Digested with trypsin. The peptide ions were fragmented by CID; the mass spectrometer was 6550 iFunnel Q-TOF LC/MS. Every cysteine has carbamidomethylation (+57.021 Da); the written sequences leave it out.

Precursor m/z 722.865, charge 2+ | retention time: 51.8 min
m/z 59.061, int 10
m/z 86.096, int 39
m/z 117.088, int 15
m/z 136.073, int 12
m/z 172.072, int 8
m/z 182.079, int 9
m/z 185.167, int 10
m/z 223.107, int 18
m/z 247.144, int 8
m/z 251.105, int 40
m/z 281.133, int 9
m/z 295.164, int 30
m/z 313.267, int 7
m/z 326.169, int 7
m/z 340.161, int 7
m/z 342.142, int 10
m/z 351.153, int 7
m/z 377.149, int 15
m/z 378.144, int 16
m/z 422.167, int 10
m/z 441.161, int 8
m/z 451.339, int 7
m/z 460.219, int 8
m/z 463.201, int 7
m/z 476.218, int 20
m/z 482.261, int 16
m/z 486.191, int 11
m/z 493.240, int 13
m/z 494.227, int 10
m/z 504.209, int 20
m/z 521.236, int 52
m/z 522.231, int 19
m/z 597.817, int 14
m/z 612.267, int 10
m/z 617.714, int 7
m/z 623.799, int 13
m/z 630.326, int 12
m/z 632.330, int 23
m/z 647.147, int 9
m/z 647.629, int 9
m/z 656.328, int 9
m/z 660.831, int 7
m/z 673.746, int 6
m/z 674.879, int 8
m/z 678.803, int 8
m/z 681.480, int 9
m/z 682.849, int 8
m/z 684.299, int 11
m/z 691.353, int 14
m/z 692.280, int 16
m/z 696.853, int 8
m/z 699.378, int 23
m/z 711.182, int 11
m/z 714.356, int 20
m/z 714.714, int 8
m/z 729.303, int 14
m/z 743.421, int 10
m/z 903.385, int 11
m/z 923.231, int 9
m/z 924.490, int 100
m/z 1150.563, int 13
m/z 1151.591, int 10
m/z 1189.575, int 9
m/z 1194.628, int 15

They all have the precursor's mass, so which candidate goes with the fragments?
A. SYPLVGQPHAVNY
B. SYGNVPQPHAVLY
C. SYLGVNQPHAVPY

Result: B, SYGNVPQPHAVLY. b and y ion matches: 5 for A, 11 for B and 5 for C.

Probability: 99%
Matched peaks: Imm-L/I (86.096); Imm-Y (136.073); internal GN (172.072); y1 (182.079); a2 (223.107); b2 (251.105); y2 (295.164); b4 (422.167); a5 (493.240); b5-NH3 (504.209); b5 (521.236); y11 2+ (597.817); b12 2+ (632.330); y6 (699.378); prec-NH3 2+ (714.356); y8 (924.490); b11 (1150.563); y11 (1194.628)